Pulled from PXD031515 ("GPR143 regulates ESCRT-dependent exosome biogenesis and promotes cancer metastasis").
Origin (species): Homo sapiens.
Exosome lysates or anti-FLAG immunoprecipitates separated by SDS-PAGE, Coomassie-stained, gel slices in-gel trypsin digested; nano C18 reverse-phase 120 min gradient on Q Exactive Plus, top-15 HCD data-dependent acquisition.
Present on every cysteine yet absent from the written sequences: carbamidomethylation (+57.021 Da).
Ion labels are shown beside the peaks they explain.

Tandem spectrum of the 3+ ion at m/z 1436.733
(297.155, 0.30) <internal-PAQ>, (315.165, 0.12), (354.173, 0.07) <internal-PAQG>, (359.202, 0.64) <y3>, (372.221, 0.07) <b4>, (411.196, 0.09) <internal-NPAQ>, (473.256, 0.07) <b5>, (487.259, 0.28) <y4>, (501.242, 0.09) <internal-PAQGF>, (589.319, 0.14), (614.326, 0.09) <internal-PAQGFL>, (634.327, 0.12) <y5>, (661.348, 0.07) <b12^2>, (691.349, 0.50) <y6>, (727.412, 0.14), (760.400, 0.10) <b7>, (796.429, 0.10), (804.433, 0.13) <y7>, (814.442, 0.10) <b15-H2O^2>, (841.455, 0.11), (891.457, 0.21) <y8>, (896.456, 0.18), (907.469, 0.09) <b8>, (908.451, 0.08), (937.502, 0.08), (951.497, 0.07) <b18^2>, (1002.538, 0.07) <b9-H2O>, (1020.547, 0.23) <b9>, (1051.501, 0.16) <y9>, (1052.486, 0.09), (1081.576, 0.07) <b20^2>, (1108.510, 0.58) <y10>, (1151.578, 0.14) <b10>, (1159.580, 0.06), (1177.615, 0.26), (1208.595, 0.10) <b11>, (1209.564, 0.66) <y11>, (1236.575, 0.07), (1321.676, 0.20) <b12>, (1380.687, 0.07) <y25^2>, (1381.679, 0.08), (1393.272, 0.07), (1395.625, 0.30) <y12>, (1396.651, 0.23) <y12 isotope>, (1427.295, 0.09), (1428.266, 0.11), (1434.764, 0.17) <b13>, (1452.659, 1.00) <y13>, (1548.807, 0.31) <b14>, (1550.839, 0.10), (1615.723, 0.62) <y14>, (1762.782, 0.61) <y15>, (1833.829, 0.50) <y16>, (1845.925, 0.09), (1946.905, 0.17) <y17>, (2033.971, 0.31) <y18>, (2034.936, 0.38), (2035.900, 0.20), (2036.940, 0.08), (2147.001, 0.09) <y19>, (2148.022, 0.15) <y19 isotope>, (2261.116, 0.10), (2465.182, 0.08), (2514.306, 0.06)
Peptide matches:
* TAAKTTWFIMGILNPAQGFLLSLAFYGWTGCSLGFQSPR (prob. 99%)
PTMs: only the fixed ones
Formula: C202H299N49O52S2
Calculated mass: 4307.1700 Da
Cleavages seen: 28 of 38
From protein: G-protein coupled receptor 143 (GPR143, P51810)
Protein's organism: Homo sapiens
Precursor neutral mass: 4307.177 Da
Order not fixed by the main ion series: T1-K4, T6-W7, P15-G18, F19-L20, S37-R39